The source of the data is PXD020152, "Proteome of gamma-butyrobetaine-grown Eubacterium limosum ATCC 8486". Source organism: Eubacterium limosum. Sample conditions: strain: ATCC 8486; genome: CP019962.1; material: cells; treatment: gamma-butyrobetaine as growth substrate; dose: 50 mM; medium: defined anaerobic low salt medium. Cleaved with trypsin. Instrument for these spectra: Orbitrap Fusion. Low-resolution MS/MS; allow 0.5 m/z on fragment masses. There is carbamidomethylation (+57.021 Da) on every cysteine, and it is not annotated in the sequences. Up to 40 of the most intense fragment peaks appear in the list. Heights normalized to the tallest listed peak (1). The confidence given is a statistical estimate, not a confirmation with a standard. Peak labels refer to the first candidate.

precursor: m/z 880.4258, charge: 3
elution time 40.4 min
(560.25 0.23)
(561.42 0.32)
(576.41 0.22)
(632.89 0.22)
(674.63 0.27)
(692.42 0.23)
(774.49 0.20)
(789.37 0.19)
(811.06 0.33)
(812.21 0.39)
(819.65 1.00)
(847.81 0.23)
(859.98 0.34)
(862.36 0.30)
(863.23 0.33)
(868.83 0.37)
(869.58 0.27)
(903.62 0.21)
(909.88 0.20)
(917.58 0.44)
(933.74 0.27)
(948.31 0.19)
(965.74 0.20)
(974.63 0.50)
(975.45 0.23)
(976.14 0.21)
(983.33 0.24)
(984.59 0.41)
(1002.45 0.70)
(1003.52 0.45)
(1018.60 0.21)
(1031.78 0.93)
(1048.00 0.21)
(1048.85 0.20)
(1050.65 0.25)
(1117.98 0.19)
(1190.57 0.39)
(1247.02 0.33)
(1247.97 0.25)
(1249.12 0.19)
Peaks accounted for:
560.25 y5
774.49 y7
903.62 y8
1050.65 y9
576.41 y10²⁺
632.89 y11²⁺
819.65 y14²⁺
917.58 y16²⁺
974.63 y17²⁺
1048.00 y18²⁺
692.42 b6
1002.45 b9
933.74 b16²⁺
1190.57 b21²⁺
1247.02 b22²⁺
965.74 y17-H2O²⁺
789.37 b7-NH3
1031.78 b18-H2O²⁺
859.98 b15-H2O²⁺ or y15-H2O²⁺
868.83 b15²⁺ or y15²⁺
1003.52 b9+i
First choice: MN[Deamidated]GQIFNPVPFEITM[Oxidation]ETLNDALK - 85% / MNGQ[Deamidated]IFNPVPFEITM[Oxidation]ETLNDALK - 5%
Calculated monoisotopic mass: 2638.2659 Da
Precursor error: -3.9 ppm
Intensity explained: 61%
Backbone bonds with an ion: 12 of 22
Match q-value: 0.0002
Measured neutral mass: 2638.256 Da
Residues the ladder does not order: M1-I5, P8-V9, P10-E12, T17-L18, N19-A21